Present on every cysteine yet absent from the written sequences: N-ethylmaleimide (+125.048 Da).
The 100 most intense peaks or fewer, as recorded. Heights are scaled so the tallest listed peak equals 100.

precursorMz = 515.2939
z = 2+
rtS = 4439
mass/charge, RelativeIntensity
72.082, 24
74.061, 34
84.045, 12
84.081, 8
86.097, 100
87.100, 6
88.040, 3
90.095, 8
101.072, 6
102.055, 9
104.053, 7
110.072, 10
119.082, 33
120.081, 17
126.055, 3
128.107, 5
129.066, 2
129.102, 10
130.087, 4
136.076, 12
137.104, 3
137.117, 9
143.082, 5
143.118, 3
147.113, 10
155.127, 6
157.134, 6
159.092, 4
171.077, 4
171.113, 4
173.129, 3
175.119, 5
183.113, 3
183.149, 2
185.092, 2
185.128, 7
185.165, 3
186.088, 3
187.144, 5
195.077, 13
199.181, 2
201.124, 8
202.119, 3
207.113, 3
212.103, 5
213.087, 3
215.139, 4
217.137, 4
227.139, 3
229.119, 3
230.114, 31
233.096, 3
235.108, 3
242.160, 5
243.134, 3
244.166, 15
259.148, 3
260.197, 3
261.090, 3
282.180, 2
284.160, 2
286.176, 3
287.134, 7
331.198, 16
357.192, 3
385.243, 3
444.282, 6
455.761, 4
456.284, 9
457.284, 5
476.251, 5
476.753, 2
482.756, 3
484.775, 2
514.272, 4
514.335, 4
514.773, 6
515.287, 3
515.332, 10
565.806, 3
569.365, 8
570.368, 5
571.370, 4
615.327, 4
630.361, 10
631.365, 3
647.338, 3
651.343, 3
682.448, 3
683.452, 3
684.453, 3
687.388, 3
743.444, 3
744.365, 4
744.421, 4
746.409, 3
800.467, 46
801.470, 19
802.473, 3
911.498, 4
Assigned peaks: 147.113 y1 | 244.166 y2 | 331.198 y3 | 444.282 y4 | 630.361 y5 | 743.444 y6 | 800.467 y7 | 230.114 b2 | 287.134 b3 | 129.102 y1-H2O | 130.087 y1-NH3 | 227.139 y2-NH3 | 911.498 y8-NH3 | 455.761 y8-H2O²⁺ | 212.103 b2-H2O | 213.087 b2-NH3 | 74.061 a1 | 202.119 a2 | 515.287 precursor²⁺ | 143.118 internal GL-CO | 171.113 internal GL | 173.129 internal IS-CO | 183.113 internal IS-H2O | 185.092 internal SP | 186.088 internal QG | 201.124 internal IS | 357.192 internal GLW | 84.045 Imm-Q-NH3 | 84.081 Imm-K-NH3 | 86.097 Imm-L/I | 101.072 Imm-Q | 159.092 Imm-W | 87.100 Imm-L/I iso1 | 631.365 y5 iso1 | 801.470 y7 iso1 | 802.473 y7 iso2
Sequences that fit:
#1 TQGLWISPK, confident, 99%
PTMs: none | Mass error: +7.5 ppm | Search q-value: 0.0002 | Source protein: Tyrosyl-DNA phosphodiesterase 1 (Tdp1, Q9VQM4) | Protein positions: 279-287 | Order taken from the database: T1-Q2

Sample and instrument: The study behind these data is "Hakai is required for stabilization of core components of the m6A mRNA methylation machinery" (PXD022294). Taxonomy: Drosophila melanogaster. Sample details: strain: S2R+; material: cells; silac mix: Hakai knockdown (heavy) vs lacZ control knockdown (light), forward. Digestion: trypsin. Acquisition details: instrument Q Exactive Plus, fragmentation HCD.